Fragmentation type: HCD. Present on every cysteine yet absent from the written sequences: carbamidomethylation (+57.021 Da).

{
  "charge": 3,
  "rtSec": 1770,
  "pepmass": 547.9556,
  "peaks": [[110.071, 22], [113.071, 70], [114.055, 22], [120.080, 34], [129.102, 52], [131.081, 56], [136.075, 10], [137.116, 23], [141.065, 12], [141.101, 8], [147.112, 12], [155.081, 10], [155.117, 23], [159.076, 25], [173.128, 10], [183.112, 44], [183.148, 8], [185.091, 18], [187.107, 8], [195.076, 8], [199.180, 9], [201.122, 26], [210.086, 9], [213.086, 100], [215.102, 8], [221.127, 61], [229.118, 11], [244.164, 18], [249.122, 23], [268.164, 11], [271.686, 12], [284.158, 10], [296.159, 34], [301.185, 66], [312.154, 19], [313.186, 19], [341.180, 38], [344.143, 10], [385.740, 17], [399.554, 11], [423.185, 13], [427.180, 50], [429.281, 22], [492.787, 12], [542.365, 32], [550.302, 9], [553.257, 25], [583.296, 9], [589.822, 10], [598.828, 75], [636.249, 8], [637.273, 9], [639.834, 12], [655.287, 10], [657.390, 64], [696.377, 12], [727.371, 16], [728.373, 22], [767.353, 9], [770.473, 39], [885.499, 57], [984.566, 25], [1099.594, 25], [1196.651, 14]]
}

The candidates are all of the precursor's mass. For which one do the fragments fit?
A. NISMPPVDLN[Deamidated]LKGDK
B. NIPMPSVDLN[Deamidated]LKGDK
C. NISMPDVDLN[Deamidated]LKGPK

C, that is, NISMPDVDLN[Deamidated]LKGPK.

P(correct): 0.99
Annotated peaks:
m/z 129.102: y1-H2O
m/z 147.112: y1
m/z 244.164: y2
m/z 271.686: y5++
m/z 284.158: y3-NH3
m/z 301.185: y3
m/z 312.154: int PDV
m/z 344.143: int DLN[Deamidated]
m/z 385.740: y7++
m/z 427.180: int PDVD
m/z 429.281: y4
m/z 492.787: y9++
m/z 542.365: y5
m/z 550.302: y10++
m/z 589.822: y11-H2O++
m/z 598.828: y11++
m/z 655.287: int PDVDLN[Deamidated]
m/z 657.390: y6
m/z 770.473: y7
m/z 885.499: y8
m/z 984.566: y9
m/z 1099.594: y10
m/z 1196.651: y11